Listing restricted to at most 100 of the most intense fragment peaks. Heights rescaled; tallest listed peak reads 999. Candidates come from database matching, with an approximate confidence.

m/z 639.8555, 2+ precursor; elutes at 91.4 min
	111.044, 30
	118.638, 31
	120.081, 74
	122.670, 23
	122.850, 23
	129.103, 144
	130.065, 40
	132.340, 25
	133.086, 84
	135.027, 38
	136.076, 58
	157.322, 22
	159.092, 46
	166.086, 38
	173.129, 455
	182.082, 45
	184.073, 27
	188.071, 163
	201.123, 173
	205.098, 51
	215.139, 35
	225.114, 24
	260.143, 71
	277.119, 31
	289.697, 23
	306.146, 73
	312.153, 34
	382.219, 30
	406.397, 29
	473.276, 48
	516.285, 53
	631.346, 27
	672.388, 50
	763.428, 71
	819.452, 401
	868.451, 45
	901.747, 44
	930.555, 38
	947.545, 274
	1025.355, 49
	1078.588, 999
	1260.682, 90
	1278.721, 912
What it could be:
1. TVMKFRPLTW, 99%
Chemical formula: C61H95N15O13S; Calculated mass: 1277.6954 Da; Mass error: +0.8 ppm; Backbone bonds with an ion: 7 of 9; Protein match: Ribosome biogenesis protein BMS1 homolog (BMS1, Q14692); Position in protein: 240-249; Species: Homo sapiens; Neutral mass: 1277.696 Da
Matched peaks: 205.098 y1 +W, 306.146 y2 +T, 516.285 y4 +PL, 672.388 y5 +R, 819.452 y6 +F, 947.545 y7 +K, 1078.588 y8 +M, 201.123 b2 +TV, 763.428 b6, 382.219 b6²⁺, 173.129 a2, 631.346 parent-NH3²⁺, 215.139 internal-LT, 260.143 internal-MK, 120.081 imm F, 159.092 imm W

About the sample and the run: This one is from Homo sapiens. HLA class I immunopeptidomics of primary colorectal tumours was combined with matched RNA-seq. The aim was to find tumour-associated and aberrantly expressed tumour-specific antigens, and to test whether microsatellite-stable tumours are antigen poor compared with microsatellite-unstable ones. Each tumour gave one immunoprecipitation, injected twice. Experimental condition: material: primary tumor tissue (large intestine); clinical group: colorectal adenocarcinoma; extract: HLA class I peptides (W6/32 immunoprecipitation). The experiment did not involve protease digestion of the sample. Which instrument? Orbitrap Ascend.